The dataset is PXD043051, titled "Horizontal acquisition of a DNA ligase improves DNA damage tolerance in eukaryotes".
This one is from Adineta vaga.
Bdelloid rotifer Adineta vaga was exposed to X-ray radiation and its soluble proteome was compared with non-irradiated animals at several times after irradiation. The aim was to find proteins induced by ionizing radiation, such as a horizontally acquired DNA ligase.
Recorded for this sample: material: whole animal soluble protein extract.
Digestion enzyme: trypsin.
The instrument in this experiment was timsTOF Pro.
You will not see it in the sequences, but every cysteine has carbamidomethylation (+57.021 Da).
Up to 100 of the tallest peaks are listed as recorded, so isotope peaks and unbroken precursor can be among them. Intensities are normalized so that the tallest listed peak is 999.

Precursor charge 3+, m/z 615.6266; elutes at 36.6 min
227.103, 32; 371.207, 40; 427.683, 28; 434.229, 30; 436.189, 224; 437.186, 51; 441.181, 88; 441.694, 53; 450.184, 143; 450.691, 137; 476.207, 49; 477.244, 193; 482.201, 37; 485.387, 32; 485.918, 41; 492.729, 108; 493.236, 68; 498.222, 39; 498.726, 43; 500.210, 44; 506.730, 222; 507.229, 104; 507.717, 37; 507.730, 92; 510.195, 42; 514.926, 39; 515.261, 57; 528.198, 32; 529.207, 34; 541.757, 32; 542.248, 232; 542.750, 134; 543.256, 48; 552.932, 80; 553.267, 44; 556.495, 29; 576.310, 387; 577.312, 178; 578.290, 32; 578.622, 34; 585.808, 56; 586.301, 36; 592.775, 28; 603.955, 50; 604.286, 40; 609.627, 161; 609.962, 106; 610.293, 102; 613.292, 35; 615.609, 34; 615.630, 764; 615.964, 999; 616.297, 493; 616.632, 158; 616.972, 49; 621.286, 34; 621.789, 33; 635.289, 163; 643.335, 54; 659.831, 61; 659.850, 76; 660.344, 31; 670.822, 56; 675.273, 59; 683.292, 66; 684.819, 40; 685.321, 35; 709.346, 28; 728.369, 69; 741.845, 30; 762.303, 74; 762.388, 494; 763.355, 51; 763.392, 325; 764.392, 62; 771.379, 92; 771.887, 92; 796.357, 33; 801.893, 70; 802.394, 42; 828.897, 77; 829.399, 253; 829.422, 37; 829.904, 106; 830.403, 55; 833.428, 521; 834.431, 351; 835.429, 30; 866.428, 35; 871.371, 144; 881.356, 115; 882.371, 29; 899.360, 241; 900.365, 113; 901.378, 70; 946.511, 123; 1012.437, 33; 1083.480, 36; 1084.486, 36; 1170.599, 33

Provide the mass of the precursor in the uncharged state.
Subtract 1.00728 from the m/z and multiply the result by 3: 1843.858 Da.

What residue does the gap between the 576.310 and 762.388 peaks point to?
Difference 186.078, in line with tryptophan (W) (residue mass 186.079).

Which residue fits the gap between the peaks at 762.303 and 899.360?
They sit 137.057 apart, and that matches histidine (H) (residue mass 137.059).

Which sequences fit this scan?
STDSHFSHLAWVNTSR
Probability: 99%

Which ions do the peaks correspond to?
- internal-LAW, 371.207
- b8-H2O(2+), 441.181
- b8(2+), 450.184
- y4, 477.244
- a5, 500.210
- b9(2+), 506.730
- b9(2+) iso1, 507.229
- b9(2+) iso2, 507.730
- b5-H2O, 510.195
- b5, 528.198
- b10(2+), 542.248
- b10(2+) iso1, 542.750
- b10(2+) iso2, 543.256
- y14(3+), 552.932
- y14(3+) iso1, 553.267
- y5, 576.310
- y5 iso1, 577.312
- y10(2+), 585.808
- prec-H2O(3+), 609.627
- prec-H2O(3+) iso1, 609.962
- prec-H2O(3+) iso2, 610.293
- prec(3+), 615.630
- prec(3+) iso1, 615.964
- prec(3+) iso2, 616.297
- prec(3+) iso3, 616.632
- b11(2+), 635.289
- b6, 675.273
- b12(2+), 684.819
- b12(2+) iso1, 685.321
- b13(2+), 741.845
- b7, 762.303
- y6, 762.388
- y6 iso1, 763.392
- y6 iso2, 764.392
- y13(2+), 771.379
- y13(2+) iso1, 771.887
- y14(2+), 828.897
- y7, 833.428
- y7 iso1, 834.431
- y7 iso2, 835.429
- a8, 871.371
- b8-H2O, 881.356
- b8, 899.360
- b8 iso1, 900.365
- y8, 946.511
- b9, 1012.437
- b10, 1083.480
- b10 iso1, 1084.486
- y10, 1170.599